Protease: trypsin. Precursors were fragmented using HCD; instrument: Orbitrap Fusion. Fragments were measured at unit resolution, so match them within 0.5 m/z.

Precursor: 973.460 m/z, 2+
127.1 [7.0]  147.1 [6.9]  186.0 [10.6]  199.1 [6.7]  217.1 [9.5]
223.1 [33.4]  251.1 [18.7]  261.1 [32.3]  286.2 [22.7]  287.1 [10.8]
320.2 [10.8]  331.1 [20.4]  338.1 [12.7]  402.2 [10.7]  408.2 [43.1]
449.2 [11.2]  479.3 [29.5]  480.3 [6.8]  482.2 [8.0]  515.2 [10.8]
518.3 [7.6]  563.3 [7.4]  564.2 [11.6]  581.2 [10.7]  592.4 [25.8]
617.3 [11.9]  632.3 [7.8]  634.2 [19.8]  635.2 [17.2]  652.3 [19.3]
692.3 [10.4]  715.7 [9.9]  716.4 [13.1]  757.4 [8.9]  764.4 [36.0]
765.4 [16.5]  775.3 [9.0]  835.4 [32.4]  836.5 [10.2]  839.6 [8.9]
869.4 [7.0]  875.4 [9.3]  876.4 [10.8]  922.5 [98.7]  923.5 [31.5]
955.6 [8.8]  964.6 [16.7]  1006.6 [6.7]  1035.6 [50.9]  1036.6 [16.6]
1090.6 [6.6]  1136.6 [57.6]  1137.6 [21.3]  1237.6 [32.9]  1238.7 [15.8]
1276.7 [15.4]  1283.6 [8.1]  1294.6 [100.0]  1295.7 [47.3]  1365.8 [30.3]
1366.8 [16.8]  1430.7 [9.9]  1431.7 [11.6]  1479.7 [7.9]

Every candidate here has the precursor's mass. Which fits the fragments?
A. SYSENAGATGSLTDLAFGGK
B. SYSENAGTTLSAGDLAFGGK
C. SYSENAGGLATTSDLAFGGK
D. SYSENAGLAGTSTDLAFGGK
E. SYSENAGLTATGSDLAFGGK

Option B.

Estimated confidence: 0.99
Ions assigned:
ion	m/z
y14	1294.6
y10	922.5
y12	1136.6
y11	1035.6
y14 iso1	1295.7
y4	408.2
y8	764.4
a2	223.1
y13	1237.6
y9	835.4
y3	261.1
y10 iso1	923.5
y15	1365.8
y5	479.3
y6	592.4
y12 iso1	1137.6
b6-H2O	634.2
b6	652.3
b2	251.1
y15 iso1	1366.8
precursor-H2O++	964.6
y11 iso1	1036.6
y8 iso1	765.4
y13 iso1	1238.7
y14-H2O	1276.7
b3	338.1
b5-NH3	564.2
b4-H2O	449.2
b3-H2O	320.2
b5	581.2
y2-H2O	186.0
b7-NH3	692.3
y9 iso1	836.5
y18-H2O++	839.6
y16	1479.7
y11++	518.3
b5-H2O	563.3
y1	147.1
y5 iso1	480.3
b10-H2O	1006.6